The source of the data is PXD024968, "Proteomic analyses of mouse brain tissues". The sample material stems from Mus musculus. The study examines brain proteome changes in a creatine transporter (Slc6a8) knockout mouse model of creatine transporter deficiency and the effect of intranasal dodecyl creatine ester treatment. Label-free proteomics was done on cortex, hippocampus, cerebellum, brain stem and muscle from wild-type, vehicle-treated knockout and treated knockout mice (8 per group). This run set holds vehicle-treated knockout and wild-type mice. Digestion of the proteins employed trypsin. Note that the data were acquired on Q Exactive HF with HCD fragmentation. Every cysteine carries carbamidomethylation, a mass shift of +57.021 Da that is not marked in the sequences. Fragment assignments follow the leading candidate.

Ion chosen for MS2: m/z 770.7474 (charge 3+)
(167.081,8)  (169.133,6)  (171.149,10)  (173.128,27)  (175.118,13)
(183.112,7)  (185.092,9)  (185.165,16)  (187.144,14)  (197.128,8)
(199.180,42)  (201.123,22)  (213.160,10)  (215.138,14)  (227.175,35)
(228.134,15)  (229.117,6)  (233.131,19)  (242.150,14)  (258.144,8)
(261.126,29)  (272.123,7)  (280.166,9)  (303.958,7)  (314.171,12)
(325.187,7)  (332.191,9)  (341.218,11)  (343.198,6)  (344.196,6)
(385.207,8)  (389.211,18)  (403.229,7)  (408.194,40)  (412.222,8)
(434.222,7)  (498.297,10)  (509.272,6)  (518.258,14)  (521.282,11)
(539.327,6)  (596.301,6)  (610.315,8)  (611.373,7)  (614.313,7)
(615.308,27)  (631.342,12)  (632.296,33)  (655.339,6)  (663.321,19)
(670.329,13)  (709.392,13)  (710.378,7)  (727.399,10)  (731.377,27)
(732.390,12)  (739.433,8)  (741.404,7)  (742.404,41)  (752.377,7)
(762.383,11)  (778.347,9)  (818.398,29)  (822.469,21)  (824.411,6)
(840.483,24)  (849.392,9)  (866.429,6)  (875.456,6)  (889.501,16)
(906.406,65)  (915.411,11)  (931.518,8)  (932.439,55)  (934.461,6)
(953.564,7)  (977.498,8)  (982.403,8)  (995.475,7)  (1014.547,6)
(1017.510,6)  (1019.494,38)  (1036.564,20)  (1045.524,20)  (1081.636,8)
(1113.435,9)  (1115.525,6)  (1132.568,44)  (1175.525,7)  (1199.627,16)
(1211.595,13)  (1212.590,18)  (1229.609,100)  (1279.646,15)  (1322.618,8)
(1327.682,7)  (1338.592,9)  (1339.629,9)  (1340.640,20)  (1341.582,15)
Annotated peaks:
* 332.191 = y3
* 389.211 = y4
* 518.258 = y5
* 632.296 = y6
* 731.377 = y7
* 818.398 = y8
* 932.439 = y9
* 1045.524 = y10
* 1132.568 = y11
* 1229.609 = y12
* 615.308 = y12++
* 227.175 = b2
* 498.297 = b5
* 611.373 = b6
* 739.433 = b7
* 840.483 = b8
* 953.564 = b9
* 1081.636 = b10
* 258.144 = y2-NH3
* 915.411 = y9-NH3
* 1115.525 = y11-NH3
* 1211.595 = y12-H2O
* 1212.590 = y12-NH3
* 1340.640 = y13-NH3
* 670.329 = y13-H2O++
* 822.469 = b8-H2O
* 199.180 = a2
* 167.081 = internal PS-H2O
* 173.128 = internal SL-CO
* 183.112 = internal SL-H2O
* 185.092 = internal PS
* 185.165 = internal LV-CO
* 187.144 = internal TI-CO
* 197.128 = internal TI-H2O
* 201.123 = internal SL
* 213.160 = internal LV
* 215.138 = internal TI
* 228.134 = internal LN
* 229.117 = internal DI
* 242.150 = internal IQ
* 272.123 = internal VGD
* 325.187 = internal IQT-H2O
* 343.198 = internal IQT
* 385.207 = internal LVGD
Best match: LLVGDIQTIQPSLNSVNEGGQK
Reliability: very strong, 99%
Chemical formula: C99H168N28O35
Calculated mass: 2309.2227 Da
Error: -1.0 ppm
Intensity explained: 54%
Bonds covered: 16 of 21